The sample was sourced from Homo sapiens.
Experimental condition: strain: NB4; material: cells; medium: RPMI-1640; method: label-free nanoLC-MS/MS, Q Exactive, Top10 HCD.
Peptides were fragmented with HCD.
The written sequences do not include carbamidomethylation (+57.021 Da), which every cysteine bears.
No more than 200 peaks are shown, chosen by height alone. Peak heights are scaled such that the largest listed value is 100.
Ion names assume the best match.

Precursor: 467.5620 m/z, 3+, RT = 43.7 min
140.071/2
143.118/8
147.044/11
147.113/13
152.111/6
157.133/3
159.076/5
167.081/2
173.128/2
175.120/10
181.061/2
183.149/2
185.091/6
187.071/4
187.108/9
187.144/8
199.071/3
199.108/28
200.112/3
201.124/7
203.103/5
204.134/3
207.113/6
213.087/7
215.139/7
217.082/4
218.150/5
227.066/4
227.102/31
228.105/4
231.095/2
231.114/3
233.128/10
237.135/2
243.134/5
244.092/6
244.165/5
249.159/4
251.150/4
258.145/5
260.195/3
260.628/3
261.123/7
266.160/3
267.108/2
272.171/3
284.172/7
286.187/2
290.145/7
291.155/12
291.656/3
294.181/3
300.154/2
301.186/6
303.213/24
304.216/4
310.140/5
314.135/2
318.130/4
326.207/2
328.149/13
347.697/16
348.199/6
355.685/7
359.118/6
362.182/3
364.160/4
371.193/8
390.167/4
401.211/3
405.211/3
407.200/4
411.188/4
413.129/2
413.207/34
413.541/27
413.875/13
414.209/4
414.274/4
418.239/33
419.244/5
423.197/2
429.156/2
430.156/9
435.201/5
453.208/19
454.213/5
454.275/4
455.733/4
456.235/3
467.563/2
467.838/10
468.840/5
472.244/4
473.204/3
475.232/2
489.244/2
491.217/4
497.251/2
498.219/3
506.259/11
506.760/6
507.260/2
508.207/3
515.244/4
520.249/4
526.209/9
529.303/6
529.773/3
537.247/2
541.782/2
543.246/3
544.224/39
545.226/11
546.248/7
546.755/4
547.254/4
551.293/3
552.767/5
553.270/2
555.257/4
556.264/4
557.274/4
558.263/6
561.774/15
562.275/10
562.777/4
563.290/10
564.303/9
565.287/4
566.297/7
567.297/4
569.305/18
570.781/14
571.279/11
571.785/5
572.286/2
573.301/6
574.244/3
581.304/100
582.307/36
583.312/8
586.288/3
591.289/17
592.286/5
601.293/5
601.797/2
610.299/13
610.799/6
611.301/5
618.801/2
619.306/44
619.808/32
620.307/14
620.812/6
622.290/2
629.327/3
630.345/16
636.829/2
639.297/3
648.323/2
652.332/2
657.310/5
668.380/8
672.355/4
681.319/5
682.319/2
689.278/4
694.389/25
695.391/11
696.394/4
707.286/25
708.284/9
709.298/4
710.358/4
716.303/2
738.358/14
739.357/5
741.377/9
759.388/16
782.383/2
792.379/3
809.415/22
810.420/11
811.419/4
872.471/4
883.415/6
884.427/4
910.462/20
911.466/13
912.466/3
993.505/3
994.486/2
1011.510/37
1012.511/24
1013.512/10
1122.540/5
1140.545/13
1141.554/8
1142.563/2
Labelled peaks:
147.113,y1 +K
303.213,y2 +R
152.111,y2 2+
418.239,y3 +D
581.304,y4 +Y
291.155,y4 2+
694.389,y5 +I
347.697,y5 2+
809.415,y6 +D
405.211,y6 2+
910.462,y7 +T
455.733,y7 2+
1011.510,y8 +T
506.259,y8 2+
1140.545,y9 +E
570.781,y9 2+
619.306,y10 2+ +P
413.207,y10 3+
261.123,b2 +YP
390.167,b3 +E
491.217,b4 +T
707.286,b6 +TD
286.187,y2-NH3
401.211,y3-NH3
563.290,y4-H2O
993.505,y8-H2O
994.486,y8-NH3
497.251,y8-H2O 2+
1122.540,y9-H2O
561.774,y9-H2O 2+
610.299,y10-H2O 2+
473.204,b4-H2O
689.278,b6-H2O
233.128,a2
467.563,precursor 3+
185.091,TT-H2O internal
199.071,TD-H2O internal
199.108,PE-CO internal
203.103,TT internal
217.082,TD internal
227.102,PE internal
310.140,PET-H2O internal
318.130,TTD internal
328.149,PET internal
435.201,YDR internal
544.224,PETTD internal
657.310,PETTDI internal
200.112,PE-CO internal isotope
228.105,PE internal isotope
291.656,y4 2+ isotope
304.216,y2 isotope
348.199,y5 2+ isotope
413.541,y10 3+ isotope
413.875,y10 3+ 2nd isotope
414.209,y10 3+ 3rd isotope
419.244,y3 isotope
456.235,y7 2+ isotope
506.760,y8 2+ isotope
507.260,y8 2+ 2nd isotope
545.226,PETTD internal isotope
562.275,y9-H2O 2+ isotope
562.777,y9-H2O 2+ 2nd isotope
571.279,y9 2+ isotope
571.785,y9 2+ 2nd isotope
572.286,y9 2+ 3rd isotope
582.307,y4 isotope
583.312,y4 2nd isotope
610.799,y10-H2O 2+ isotope
611.301,y10-H2O 2+ 2nd isotope
619.808,y10 2+ isotope
620.307,y10 2+ 2nd isotope
620.812,y10 2+ 3rd isotope
695.391,y5 isotope
696.394,y5 2nd isotope
708.284,b6 isotope
810.420,y6 isotope
811.419,y6 2nd isotope
911.466,y7 isotope
912.466,y7 2nd isotope
1012.511,y8 isotope
1013.512,y8 2nd isotope
1141.554,y9 isotope
1142.563,y9 2nd isotope
Candidate: YPETTDIYDRK
Estimated confidence: 0.99
PTMs: none | Elemental formula: C62H93N15O22 | Source protein: Ras GTPase-activating-like protein IQGAP1 (IQGAP1, P46940) | Taxon: Homo sapiens | Observed mass: 1399.664 Da | Stretches of unproven order: none